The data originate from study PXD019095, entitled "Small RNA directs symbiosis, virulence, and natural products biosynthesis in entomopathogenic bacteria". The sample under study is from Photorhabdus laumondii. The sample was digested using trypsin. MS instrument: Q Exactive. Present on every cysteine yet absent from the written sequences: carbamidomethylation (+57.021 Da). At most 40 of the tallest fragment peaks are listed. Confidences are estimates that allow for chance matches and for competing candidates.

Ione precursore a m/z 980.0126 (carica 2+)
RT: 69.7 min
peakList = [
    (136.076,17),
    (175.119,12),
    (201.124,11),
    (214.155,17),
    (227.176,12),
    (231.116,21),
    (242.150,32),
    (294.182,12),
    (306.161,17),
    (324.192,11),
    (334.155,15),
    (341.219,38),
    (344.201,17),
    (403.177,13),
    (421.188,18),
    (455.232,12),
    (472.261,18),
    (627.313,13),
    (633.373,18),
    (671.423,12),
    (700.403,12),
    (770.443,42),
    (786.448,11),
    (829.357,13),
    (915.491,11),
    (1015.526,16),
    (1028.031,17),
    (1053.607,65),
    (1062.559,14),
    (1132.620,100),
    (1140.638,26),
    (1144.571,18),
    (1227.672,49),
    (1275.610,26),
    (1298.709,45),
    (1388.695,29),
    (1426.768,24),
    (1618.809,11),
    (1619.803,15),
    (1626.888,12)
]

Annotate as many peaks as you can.
y7 = 770.443; y9 = 1015.526; y10 = 1144.571; y11 = 1275.610; y12 = 1388.695; y14 = 1618.809; b2 = 242.150; b3 = 341.219; b4 = 472.261; b3-17 = 324.192; b4-17 = 455.232; a2 = 214.155; int(LVM) = 344.201; y14 isotope = 1619.803

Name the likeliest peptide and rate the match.
QLVMVLMENMPADQVIK - 99%
Probably mixed in: WFSLQASSPAVDVLANVR, 2+, precursor 980.52. Ions: y1 = 175.119; b2 = 334.155; b3 = 421.188; y6 = 671.423; y7 = 786.448; y10 = 1053.607; y11 = 1140.638; y12 = 1227.672; y13 = 1298.709; y14 = 1426.768; y16 = 1626.888